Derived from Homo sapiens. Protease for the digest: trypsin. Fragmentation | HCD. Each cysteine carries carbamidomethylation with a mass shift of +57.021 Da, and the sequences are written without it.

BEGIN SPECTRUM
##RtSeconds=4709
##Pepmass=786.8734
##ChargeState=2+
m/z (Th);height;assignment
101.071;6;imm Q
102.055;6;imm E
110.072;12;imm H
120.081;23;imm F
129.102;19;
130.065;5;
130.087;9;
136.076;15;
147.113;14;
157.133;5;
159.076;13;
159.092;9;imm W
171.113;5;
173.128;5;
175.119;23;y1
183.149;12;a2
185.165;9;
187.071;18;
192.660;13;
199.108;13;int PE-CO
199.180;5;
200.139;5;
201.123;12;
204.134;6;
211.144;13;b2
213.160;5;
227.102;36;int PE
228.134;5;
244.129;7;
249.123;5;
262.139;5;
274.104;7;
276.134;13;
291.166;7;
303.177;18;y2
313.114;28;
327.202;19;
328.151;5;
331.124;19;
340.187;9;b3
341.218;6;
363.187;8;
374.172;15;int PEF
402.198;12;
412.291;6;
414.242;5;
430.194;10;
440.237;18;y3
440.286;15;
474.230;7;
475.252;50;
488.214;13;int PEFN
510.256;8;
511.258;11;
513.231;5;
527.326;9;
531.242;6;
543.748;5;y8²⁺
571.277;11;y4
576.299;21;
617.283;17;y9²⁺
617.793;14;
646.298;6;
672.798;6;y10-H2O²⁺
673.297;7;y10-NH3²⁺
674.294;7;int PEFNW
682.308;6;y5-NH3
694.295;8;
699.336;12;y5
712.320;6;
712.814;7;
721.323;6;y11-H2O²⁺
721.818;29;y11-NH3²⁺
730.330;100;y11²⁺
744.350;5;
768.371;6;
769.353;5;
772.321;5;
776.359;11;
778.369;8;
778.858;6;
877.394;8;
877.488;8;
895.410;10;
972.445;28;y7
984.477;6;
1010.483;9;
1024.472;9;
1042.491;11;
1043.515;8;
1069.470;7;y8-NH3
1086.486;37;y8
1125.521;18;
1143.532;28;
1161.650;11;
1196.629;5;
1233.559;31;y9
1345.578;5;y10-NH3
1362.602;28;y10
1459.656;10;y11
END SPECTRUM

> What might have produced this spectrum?
#1 IPEFNWSQMHQR, 99%

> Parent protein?
Lipopolysaccharide-responsive and beige-like anchor protein (LRBA, P50851), residues 1306 to 1317.